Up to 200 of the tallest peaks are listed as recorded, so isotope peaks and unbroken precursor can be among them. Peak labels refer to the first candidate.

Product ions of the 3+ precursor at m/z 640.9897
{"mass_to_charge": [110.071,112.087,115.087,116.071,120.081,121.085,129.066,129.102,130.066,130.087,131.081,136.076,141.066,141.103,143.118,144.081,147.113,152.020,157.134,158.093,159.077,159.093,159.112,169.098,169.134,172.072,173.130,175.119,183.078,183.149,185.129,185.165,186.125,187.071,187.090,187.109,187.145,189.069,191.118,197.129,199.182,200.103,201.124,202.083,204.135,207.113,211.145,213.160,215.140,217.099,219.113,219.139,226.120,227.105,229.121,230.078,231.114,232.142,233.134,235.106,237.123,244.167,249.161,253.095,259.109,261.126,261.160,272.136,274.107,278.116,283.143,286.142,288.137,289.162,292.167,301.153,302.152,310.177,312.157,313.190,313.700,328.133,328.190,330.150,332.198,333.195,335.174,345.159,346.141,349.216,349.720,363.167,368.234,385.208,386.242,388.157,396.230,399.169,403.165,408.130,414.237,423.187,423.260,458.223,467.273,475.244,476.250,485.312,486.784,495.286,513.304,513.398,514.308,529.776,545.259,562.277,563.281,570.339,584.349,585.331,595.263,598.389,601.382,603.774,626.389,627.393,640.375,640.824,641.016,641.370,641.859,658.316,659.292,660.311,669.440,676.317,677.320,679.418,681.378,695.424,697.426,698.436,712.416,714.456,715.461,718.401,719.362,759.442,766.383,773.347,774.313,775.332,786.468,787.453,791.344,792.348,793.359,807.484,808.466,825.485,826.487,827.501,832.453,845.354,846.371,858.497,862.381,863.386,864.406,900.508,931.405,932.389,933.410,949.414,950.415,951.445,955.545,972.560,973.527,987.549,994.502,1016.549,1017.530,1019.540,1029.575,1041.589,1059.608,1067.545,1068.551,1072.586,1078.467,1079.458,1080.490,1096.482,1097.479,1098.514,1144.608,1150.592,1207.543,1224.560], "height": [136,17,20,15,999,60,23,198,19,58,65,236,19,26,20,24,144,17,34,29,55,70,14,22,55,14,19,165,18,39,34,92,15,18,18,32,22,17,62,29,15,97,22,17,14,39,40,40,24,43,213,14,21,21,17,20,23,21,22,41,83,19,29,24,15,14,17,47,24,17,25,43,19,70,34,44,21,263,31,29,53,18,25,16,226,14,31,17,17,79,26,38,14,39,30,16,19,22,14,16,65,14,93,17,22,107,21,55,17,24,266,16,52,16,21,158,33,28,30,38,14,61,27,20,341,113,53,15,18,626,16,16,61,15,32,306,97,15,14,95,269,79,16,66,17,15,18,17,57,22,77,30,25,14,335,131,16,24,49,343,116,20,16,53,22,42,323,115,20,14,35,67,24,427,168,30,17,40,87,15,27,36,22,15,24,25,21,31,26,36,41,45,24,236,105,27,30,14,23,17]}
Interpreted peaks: 175.12: y1 +R | 289.16: y2 +N | 475.24: y3 +W | 562.28: y4 +S | 676.32: y5 +N | 791.34: y6 +D | 862.38: y7 +A | 949.41: y8 +S | 1096.48: y9 +F | 186.13: b2 +KG | 301.15: b3 +D | 414.24: b4 +I | 513.30: b5 +V | 626.39: b6 +L | 313.70: b6 2+ | 697.43: b7 +A | 349.22: b7 2+ | 825.49: b8 +Q | 972.56: b9 +F | 486.78: b9 2+ | 158.09: y1-NH3 | 272.14: y2-NH3 | 659.29: y5-NH3 | 330.15: y5-NH3 2+ | 774.31: y6-NH3 | 845.35: y7-NH3 | 931.41: y8-H2O | 932.39: y8-NH3 | 1078.47: y9-H2O | 1079.46: y9-NH3 | 603.77: y10-H2O 2+ | 169.10: b2-NH3 | 283.14: b3-H2O | 396.23: b4-H2O | 679.42: b7-H2O | 808.47: b8-NH3 | 386.24: a4 | 485.31: a5 | 131.08: int. SA-CO | 141.07: int. SA-H2O | 157.13: int. LA-CO | 159.08: int. SA | 185.13: int. LA | 185.17: int. IV-CO | 187.07: int. AD | 200.10: int. AQ | 202.08: int. NS | 207.11: int. FS-CO | 213.16: int. IV | 217.10: int. FS-H2O | 230.08: int. DN | 235.11: int. FS | 286.14: int. GDI | 313.19: int. LAQ | 328.19: int. DIV | 345.16: int. QFS-H2O | 363.17: int. QFS | 385.21: int. GDIV | 112.09: immonium R-NH3 | 120.08: immonium F | 159.09: immonium W | 121.09: immonium F iso1 | 349.72: b7 2+ iso1 | 476.25: y3 iso1 | 514.31: b5 iso1 | 563.28: y4 iso1 | 627.39: b6 iso1 | 677.32: y5 iso1 | 698.44: b7 iso1 | 792.35: y6 iso1 | 826.49: b8 iso1 | 863.39: y7 iso1 | 950.42: y8 iso1 | 1097.48: y9 iso1
Top candidate: KGDIVLAQFSADNSWNR
Estimated probability: 65%
Other contenders: KGDLVLAQFSADNSWNR - 30%

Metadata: Digestion was done with trypsin. Dissociation method: HCD.